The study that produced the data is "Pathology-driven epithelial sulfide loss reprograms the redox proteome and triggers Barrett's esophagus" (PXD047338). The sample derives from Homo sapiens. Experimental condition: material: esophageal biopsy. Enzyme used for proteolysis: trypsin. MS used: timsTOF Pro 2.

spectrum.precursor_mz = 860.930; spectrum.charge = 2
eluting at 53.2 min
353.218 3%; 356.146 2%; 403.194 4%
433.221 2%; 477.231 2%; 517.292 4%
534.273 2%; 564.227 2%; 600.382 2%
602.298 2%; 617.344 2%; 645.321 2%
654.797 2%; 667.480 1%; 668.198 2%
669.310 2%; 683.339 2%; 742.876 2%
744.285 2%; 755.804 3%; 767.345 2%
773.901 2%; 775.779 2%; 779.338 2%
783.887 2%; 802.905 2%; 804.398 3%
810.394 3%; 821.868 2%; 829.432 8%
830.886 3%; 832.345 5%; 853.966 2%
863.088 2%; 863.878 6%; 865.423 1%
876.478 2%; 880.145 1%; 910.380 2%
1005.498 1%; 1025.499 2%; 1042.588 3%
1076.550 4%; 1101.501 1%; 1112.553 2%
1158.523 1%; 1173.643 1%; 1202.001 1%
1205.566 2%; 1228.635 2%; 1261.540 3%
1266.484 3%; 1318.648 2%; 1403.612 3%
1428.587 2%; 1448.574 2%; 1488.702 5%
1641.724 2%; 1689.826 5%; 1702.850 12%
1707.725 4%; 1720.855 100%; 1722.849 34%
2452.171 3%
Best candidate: (pyro)-QKYLEANM(ox)TQSALPK [fairly confident]
Modifications: cyclisation to pyroglutamate on the N-terminus and oxidation on M8
Theoretical neutral mass: 1719.8502 Da
Explained intensity: 39%
Backbone bonds with an ion: 4 of 14
From protein: Obg-like ATPase 1 (OLA1, Q9NTK5)
Organism: Homo sapiens
Measured neutral mass: 1719.845 Da
Residues whose order the peaks leave open: Q1-Y3, N7-K15
Fragment annotation: 403.194 b3; 645.321 b5; 1005.498 y9; 1076.550 y10; 1205.566 y11; 1318.648 y12; 1720.855 precursor